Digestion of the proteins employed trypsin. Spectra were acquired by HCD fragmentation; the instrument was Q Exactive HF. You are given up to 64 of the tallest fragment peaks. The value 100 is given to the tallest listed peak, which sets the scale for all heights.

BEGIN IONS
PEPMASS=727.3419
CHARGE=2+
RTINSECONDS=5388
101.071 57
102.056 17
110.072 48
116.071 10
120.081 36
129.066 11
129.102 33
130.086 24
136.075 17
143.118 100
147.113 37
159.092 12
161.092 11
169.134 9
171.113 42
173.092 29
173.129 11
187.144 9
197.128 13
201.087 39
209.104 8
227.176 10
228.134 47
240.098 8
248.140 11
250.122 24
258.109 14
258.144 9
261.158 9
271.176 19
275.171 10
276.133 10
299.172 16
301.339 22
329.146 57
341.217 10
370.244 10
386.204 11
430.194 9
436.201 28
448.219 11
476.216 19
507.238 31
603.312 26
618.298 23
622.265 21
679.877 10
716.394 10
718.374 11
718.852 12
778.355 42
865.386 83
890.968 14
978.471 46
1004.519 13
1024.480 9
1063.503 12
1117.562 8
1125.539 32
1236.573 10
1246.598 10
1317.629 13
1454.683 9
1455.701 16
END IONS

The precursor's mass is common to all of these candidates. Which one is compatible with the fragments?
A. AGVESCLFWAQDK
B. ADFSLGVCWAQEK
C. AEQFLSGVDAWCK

Option C: AEQFLSGVDAWCK.

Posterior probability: 0.99
Annotated peaks: 147.113 y1, 250.122 y2, 436.201 y3, 507.238 y4, 622.265 y5, 778.355 y7, 865.386 y8, 978.471 y9, 1125.539 y10, 201.087 b2, 329.146 b3, 476.216 b4, 129.102 y1-H2O, 130.086 y1-NH3, 1236.573 y11-NH3, 618.298 y11-H2O^2, 173.092 a2, 448.219 a4, 240.098 internal EQ-H2O, 248.140 internal QF-CO, 258.109 internal EQ, 258.144 internal LSG, 261.158 internal FL, 276.133 internal QF, 101.071 immonium Q, 102.056 immonium E, 120.081 immonium F, 159.092 immonium W